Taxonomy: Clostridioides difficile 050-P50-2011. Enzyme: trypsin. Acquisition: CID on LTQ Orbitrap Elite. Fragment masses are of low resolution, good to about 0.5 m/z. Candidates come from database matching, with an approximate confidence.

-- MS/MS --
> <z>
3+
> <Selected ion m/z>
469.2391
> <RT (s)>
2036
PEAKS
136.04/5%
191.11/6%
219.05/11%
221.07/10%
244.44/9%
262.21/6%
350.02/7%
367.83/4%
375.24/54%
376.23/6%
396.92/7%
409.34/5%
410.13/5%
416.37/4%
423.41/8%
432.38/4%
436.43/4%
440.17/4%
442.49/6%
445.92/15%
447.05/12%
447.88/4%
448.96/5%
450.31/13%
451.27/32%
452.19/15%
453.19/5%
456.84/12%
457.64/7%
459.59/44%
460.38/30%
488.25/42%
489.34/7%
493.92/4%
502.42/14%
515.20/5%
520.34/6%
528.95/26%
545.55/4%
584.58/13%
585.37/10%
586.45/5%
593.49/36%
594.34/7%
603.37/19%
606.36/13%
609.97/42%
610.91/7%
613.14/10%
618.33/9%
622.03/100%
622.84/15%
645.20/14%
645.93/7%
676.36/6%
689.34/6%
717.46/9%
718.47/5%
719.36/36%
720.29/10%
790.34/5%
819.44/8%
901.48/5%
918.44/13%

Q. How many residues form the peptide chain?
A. Its length is 12 residues.

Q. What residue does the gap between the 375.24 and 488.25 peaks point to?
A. For a gap of 113.01, the match is leucine or isoleucine (L/I), with residue mass 113.08.

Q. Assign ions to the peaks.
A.
375.24	y3 +SIR
488.25	y4 +I
603.37	y5 +D
717.46	y6 +N
423.41	y7^2 +K
528.95	y9^2 +NP
593.49	y10^2 +E
622.03	y11^2 +G
221.07	b2 +YG
689.34	b6
918.44	b8 +ND
459.59	b8^2
376.23	y3 13C
489.34	y4 13C
718.47	y6 13C

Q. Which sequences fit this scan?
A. YGENPKNDISIR
Reliability: high
Not ruled out: none close

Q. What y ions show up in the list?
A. y3, y4, y5, y6, y7, y9, y10 and y11.

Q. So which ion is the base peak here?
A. The ion at m/z 622.03 is y11^2, corresponding to the last 11 residues (GENPKNDISIR), charge 2+.

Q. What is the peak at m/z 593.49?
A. The peak at m/z 593.49 is assigned to y10^2, which represents the last 10 residues (ENPKNDISIR), charge 2+.